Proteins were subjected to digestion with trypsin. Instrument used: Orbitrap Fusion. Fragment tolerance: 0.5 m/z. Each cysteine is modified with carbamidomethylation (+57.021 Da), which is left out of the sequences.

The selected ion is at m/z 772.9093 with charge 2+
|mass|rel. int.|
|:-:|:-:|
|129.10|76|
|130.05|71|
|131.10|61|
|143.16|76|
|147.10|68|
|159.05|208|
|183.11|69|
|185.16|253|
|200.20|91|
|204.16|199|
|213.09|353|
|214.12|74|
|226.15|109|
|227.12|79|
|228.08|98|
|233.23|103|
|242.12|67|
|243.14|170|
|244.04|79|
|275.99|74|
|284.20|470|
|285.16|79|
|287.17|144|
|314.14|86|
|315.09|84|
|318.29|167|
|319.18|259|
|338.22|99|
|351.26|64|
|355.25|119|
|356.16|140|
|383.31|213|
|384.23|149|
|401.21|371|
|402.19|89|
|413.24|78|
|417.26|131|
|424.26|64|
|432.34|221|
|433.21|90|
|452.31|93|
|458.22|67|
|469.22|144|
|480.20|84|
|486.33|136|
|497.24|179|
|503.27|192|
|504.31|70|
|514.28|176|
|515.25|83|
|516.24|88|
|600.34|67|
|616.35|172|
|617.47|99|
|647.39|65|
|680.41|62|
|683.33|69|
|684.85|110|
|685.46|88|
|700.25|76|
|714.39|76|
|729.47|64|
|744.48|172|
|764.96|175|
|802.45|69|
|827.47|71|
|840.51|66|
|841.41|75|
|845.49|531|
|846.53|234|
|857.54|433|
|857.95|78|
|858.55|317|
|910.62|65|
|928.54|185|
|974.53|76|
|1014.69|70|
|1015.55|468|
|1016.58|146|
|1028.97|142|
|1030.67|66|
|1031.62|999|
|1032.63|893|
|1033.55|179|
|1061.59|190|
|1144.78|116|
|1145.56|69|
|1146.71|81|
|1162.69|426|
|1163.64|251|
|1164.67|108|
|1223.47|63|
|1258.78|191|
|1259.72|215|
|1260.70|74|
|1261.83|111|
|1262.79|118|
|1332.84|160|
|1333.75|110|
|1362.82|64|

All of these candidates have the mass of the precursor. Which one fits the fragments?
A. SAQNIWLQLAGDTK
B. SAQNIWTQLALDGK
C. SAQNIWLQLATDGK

B - SAQNIWTQLALDGK. Tally of matched b and y ions: 12 for A, 18 for B and 14 for C.

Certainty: high
Peak labels:
147.10,y(1)
204.16,y(2)
319.18,y(3)
432.34,y(4)
503.27,y(5)
616.35,y(6)
744.48,y(7)
845.49,y(8)
1031.62,y(9)
516.24,y(9)²⁺
1144.78,y(10)
1258.78,y(11)
729.47,y(13)²⁺
287.17,b(3)
401.21,b(4)
514.28,b(5)
700.25,b(6)
129.10,y(1)-H2O
827.47,y(8)-H2O
497.24,b(5)-NH3
683.33,b(6)-NH3
486.33,a(5) or y(5)-NH3
402.19,b(4) isotope
433.21,y(4) isotope
504.31,y(5) isotope
846.53,y(8) isotope